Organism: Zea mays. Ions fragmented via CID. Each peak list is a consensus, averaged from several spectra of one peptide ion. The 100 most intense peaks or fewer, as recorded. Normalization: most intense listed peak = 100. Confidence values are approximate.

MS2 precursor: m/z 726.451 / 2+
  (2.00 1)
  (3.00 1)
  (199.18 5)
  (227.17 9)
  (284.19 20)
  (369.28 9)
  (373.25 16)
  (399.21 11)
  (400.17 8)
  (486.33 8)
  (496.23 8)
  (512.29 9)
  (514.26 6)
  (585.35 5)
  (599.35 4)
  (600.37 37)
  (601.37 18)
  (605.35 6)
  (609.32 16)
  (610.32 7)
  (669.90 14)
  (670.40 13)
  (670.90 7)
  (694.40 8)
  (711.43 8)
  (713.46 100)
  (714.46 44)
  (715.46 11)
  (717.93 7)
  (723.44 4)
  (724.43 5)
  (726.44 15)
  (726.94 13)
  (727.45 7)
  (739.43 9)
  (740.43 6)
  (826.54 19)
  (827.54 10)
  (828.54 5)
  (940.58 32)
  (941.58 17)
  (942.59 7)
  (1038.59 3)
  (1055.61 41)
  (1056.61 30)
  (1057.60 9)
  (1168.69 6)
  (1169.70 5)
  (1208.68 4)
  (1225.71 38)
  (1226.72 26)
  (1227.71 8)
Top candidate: ILGLDNILNIVVR - 99%
Elemental formula: C66H118N18O18 | Backbone bonds with an ion: 10 of 12 | Residues whose order the peaks leave open: V11-R13
Fragment assignments: 199.18: a2, 227.17: b2, 284.19: b3, 373.25: y3, 399.21: LGLD internal, 400.17: GLDN internal, 486.33: y4, 512.29: b5, 600.37: y5, 601.37: y5 isotope, 609.32: b6-NH3, 610.32: b6-NH3 isotope, 669.90: y12²⁺, 670.40: y12²⁺ isotope, 670.90: y12²⁺ 2nd isotope, 711.43: a7, 713.46: y6, 714.46: y6 isotope, 715.46: y6 2nd isotope, 717.93: precursor-NH3²⁺, 726.44: precursor²⁺, 726.94: precursor²⁺ isotope, 727.45: precursor²⁺ 2nd isotope, 739.43: b7, 740.43: b7 isotope, 826.54: y7, 827.54: y7 isotope, 828.54: y7 2nd isotope, 940.58: y8, 941.58: y8 isotope, 942.59: y8 2nd isotope, 1038.59: y9-NH3, 1055.61: y9, 1056.61: y9 isotope, 1057.60: y9 2nd isotope, 1168.69: y10, 1169.70: y10 isotope, 1208.68: y11-NH3, 1225.71: y11, 1226.72: y11 isotope, 1227.71: y11 2nd isotope